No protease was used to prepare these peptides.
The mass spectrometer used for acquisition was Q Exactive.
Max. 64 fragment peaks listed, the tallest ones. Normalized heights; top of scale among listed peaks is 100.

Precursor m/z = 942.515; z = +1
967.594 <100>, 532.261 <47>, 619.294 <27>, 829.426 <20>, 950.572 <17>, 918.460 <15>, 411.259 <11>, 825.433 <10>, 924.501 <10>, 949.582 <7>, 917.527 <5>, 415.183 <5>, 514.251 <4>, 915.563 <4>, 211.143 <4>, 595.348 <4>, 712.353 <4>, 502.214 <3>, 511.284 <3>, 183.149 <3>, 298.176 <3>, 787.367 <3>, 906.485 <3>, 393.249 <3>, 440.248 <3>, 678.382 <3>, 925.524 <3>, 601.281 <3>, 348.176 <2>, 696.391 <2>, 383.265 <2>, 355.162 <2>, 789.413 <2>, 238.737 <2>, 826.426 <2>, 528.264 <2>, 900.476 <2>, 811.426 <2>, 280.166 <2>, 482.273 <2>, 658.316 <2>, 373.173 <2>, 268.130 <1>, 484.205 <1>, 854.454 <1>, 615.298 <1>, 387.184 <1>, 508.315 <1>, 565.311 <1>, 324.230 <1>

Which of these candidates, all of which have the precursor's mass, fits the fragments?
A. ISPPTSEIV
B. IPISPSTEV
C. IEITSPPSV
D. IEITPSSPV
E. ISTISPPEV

B, which is IPISPSTEV. Matching the b and y ions to the spectrum gives 4 for A, 11 for B, 2 for C, 2 for D and 4 for E.

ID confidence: confident, 99%
Marked peaks:
- a2, 183.149
- b2, 211.143
- int PIS-H2O, 280.166
- int PIS, 298.176
- b3, 324.230
- y3, 348.176
- int SPST, 373.173
- a4, 383.265
- b4-H2O, 393.249
- b4, 411.259
- int PSTE, 415.183
- b5, 508.315
- y5-H2O, 514.251
- y5, 532.261
- b6, 595.348
- y6-H2O, 601.281
- y6, 619.294
- b7-H2O, 678.382
- b7, 696.391
- y8-H2O, 811.426
- b8, 825.433
- y8, 829.426
- precursor-H2O, 924.501